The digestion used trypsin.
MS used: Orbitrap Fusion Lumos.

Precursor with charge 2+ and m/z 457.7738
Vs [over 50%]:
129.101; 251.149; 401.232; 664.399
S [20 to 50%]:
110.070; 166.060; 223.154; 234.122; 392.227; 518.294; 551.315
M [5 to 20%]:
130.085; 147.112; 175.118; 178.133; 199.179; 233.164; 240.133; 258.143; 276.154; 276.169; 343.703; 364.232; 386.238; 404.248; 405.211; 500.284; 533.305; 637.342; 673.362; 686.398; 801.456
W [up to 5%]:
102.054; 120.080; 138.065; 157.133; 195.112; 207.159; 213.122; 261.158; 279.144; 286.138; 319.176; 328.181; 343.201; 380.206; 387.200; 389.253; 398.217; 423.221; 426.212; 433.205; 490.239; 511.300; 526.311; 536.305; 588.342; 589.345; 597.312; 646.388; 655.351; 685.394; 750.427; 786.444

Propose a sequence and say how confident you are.
IHIFKEK
Probability correct: 99%

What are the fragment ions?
[(147.112, "y1"), (276.154, "y2"), (404.248, "y3"), (551.315, "y4"), (664.399, "y5"), (801.456, "y6"), (401.232, "y6^2"), (251.149, "b2"), (364.232, "b3"), (511.300, "b4"), (129.101, "y1-H2O"), (130.085, "y1-NH3"), (258.143, "y2-H2O"), (386.238, "y3-H2O"), (533.305, "y4-H2O"), (646.388, "y5-H2O"), (392.227, "y6-H2O^2"), (750.427, "b6-H2O"), (223.154, "a2"), (233.164, "int. IF-CO"), (261.158, "int. IF"), (276.169, "int. FK"), (387.200, "int. FKE-H2O"), (389.253, "int. IFK"), (398.217, "int. HIF"), (405.211, "int. FKE"), (518.294, "int. IFKE"), (526.311, "int. HIFK"), (102.054, "immonium E"), (110.070, "immonium H"), (120.080, "immonium F")]